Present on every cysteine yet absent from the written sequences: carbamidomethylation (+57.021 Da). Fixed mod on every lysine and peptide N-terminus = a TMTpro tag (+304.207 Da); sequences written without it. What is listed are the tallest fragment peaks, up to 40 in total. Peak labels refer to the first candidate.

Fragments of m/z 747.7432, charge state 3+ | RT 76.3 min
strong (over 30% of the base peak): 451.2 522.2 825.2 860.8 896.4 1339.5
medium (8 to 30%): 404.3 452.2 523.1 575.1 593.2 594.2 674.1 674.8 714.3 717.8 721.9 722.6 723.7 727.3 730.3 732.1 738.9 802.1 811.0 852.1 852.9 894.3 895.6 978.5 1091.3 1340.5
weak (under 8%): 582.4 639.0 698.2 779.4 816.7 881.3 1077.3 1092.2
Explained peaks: 451.2 y1, 452.2 y1 iso1, 522.2 y2, 523.1 y2 iso1, 575.1 b8 2+ or y3-H2O, 593.2 y3, 594.2 y3 iso1, 639.0 b9 2+, 674.8 b10 2+, 732.1 b11 2+, 779.4 y4, 825.2 b12 2+, 860.8 b13 2+, 881.3 b5, 894.3 y5, 896.4 b14 2+, 978.5 b6, 1077.3 b7
Assignment: N[Deamidated]FINSPVAQADWAAK (confidence 60%) or NFIN[Deamidated]SPVAQADWAAK (confidence 35%)
The site of the modification is ambiguous.
Protein: Myosin-11 (MYH11, P35749) | Residues: 19-33

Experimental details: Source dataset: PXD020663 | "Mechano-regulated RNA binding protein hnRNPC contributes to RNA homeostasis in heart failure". The sample was sourced from Homo sapiens. Protein digestion was performed with trypsin. Instrument = Orbitrap Fusion Lumos; fragmentation = CID. Fragments were measured at unit resolution, so match them within 0.5 m/z.